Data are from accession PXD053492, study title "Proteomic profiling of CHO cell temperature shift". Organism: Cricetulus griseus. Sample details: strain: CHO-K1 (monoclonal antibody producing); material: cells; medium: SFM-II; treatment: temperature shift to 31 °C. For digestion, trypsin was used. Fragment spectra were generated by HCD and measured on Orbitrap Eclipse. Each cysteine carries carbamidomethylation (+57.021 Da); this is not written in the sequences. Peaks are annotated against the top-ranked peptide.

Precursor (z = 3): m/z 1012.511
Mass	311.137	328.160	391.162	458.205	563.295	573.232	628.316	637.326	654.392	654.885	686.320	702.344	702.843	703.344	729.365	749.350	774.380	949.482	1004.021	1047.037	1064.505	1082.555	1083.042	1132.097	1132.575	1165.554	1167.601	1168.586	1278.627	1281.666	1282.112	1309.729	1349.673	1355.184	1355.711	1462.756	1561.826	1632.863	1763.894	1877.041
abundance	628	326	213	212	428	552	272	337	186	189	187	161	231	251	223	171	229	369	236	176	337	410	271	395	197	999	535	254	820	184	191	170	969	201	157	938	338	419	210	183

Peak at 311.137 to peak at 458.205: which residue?
A residue mass of 147.068, that of phenylalanine (F), matches the observed gap of 147.068.

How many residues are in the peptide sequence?
Residue count: 28.

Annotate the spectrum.
311.137 → b3+
391.162 → internal QFD
458.205 → b4+
563.295 → y4+
573.232 → b5+
686.320 → b6+
949.482 → y8+
1064.505 → y9+
1165.554 → y10+
1278.627 → y11+
1349.673 → y12+
1462.756 → y13+
1561.826 → y14+
1632.863 → y15+

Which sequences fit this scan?
1) (-17.03)-QAQFDIAVASEIM(+15.99)AVLALTDSLADMKER	90%

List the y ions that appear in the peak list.
y4, y8, y9, y10, y11, y12, y13, y14 and y15.

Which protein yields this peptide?
Monofunctional C1-tetrahydrofolate synthase, mitochondrial (Mthfd1l, G3GU10), residues 598 to 625.

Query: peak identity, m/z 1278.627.
The peak at m/z 1278.627 belongs to y11+, i.e. the last 11 residues (LTDSLADMKER), charge 1+.

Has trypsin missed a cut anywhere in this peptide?
Missed sites: 1, after K26.